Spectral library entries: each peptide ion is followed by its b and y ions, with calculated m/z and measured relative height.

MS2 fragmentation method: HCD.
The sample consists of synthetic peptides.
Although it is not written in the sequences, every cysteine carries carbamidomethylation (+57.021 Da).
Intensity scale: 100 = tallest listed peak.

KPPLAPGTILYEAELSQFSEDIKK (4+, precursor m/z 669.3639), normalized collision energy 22
147.113 3 y1
226.155 1 b2
381.729 10 b8^2
436.292 3 b4
438.271 15 b9^2
494.813 22 b10^2
507.329 15 b5
541.280 2 y9^2
562.946 13 y14^3
576.345 6 b11^2
597.822 3 y10^2
600.640 15 y15^3
638.335 7 y16^3
640.866 7 b12^2
662.343 7 y11^2
676.385 2 b13^2
697.862 25 y12^2
719.393 2 y6
723.376 12 y19^3
762.383 37 y13^2
843.448 3 b23^3
843.915 100 y14^2
875.535 31 b9
900.457 53 y15^2
956.999 5 y16^2
988.619 6 b10

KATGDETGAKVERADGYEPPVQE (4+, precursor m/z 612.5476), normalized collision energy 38
148.060 100 y1
200.139 20 b2
276.119 22 y2
301.187 6 b3
358.208 5 b4
473.235 13 b5
510.590 4 b15^3
529.597 10 b16^3
529.777 5 b11^2
569.293 16 y5
583.952 26 b17^3
602.278 11 b6
626.966 75 b18^3
659.317 46 b19^3
672.349 4 b13^2
703.326 4 b7
760.347 10 b8
765.381 16 b15^2
793.892 19 b16^2
831.384 21 b9
875.424 47 b17^2
939.945 72 b18^2
988.471 9 b19^2

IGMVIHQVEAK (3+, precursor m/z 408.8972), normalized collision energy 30
147.113 34 y1
171.113 16 b2
218.150 69 y2
302.153 3 b3
347.193 16 y3
356.193 58 y6^2
401.222 5 b4
412.735 39 y7^2
446.261 24 y4
462.269 28 y8^2
527.789 15 y9^2
556.300 73 y10^2
574.320 40 y5
651.365 1 b6
711.378 100 y6
779.423 1 b7
824.462 47 y7
923.531 20 y8

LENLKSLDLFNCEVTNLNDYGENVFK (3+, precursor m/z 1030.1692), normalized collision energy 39
147.113 32 y1
197.128 4 y3^2
243.134 52 b2
254.150 4 y4^2
294.181 70 y2
357.177 100 b3
393.250 17 y3
470.261 24 b4
507.293 40 y4
513.795 5 b9^2
598.356 9 b5
636.335 14 y5
685.388 21 b6
693.357 44 y6
724.366 9 b12^2
798.472 12 b7
856.420 41 y7
913.499 44 b8
971.447 21 y8
1026.583 32 b9
1085.490 34 y9
1173.651 11 b10
1198.574 11 y10
1198.576 11 b20^2
1287.694 7 b11
1312.617 11 y11
1413.664 15 y12
1512.733 5 y13

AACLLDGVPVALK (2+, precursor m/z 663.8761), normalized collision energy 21
143.081 4 b2
147.113 10 y1
260.197 9 y2
303.112 61 b3
331.234 15 y3
416.196 47 b4
430.302 1 y4
527.355 71 y5
529.280 49 b5
592.839 60 y11^2
626.424 8 y6
628.358 3 y12^2
644.307 22 b6
683.445 49 y7
701.329 5 b7
798.472 100 y8
800.397 32 b8
897.450 1 b9
911.556 76 y9
996.518 4 b10
1024.640 29 y10
1067.555 3 b11
1180.639 5 b12
1184.671 3 y11

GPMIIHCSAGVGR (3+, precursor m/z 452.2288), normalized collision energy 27
155.081 40 b2
166.108 1 y3^2
175.119 3 y1
194.619 1 y4^2
232.140 7 y2
286.122 13 b3
325.178 1 b6^2
331.209 3 y3
353.669 5 y7^2
388.230 25 y4
399.206 4 b4
405.193 1 b7^2
422.198 100 y8^2
448.710 1 b8^2
459.267 17 y5
478.740 52 y9^2
484.228 2 b9^2
512.290 2 b5
535.282 44 y10^2
546.299 31 y6
600.802 86 y11^2
649.329 3 y12^2
649.349 3 b6
706.330 53 y7
809.380 1 b7
843.389 22 y8
896.412 1 b8
956.473 7 y9
967.449 1 b9
1024.470 1 b10
1069.557 1 y10

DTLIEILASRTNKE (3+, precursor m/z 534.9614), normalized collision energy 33
148.060 9 y1
217.082 54 b2
276.155 9 y2
330.166 23 b3
367.693 4 y6^2
390.198 3 y3
403.212 11 y7^2
443.250 6 b4
459.754 32 y8^2
491.246 3 y4
516.296 51 y9^2
580.817 100 y10^2
637.359 88 y11^2
647.347 4 y5
693.901 41 y12^2
734.379 27 y6
805.416 58 y7
918.500 57 y8
1031.584 26 y9
1160.627 17 y10

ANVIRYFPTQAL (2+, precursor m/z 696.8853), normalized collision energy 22
132.102 5 y1
186.087 9 b2
203.139 18 y2
285.156 9 b3
331.198 8 y3
481.266 6 b8^2
529.298 65 y5
531.790 5 b9^2
554.341 6 b5
595.819 41 b10^2
631.338 89 b11^2
676.366 7 y6
717.404 13 b6
839.430 3 y7
864.473 100 b7
961.525 6 b8
995.531 9 y8
1062.573 22 b9
1108.615 7 y9
1190.632 27 b10
1207.683 2 y10
1261.669 6 b11

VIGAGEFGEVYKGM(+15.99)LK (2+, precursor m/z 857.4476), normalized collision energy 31
147.113 10 y1
213.160 34 b2
260.197 11 y2
270.181 63 b3
341.218 11 b4
398.240 5 b5
407.232 2 y3
464.254 39 y4
520.776 5 y9^2
527.282 15 b6
592.349 28 y5
594.310 19 y10^2
658.831 6 y11^2
674.351 6 b7
687.342 29 y12^2
722.861 22 y13^2
731.372 2 b8
751.371 100 y14^2
755.412 46 y6
807.913 36 y15^2
854.480 30 y7
860.415 9 b9
959.483 6 b10
983.523 12 y8
1040.544 67 y9
1187.613 50 y10
1316.656 9 y11
1373.677 27 y12
1444.714 5 y13
1501.736 30 y14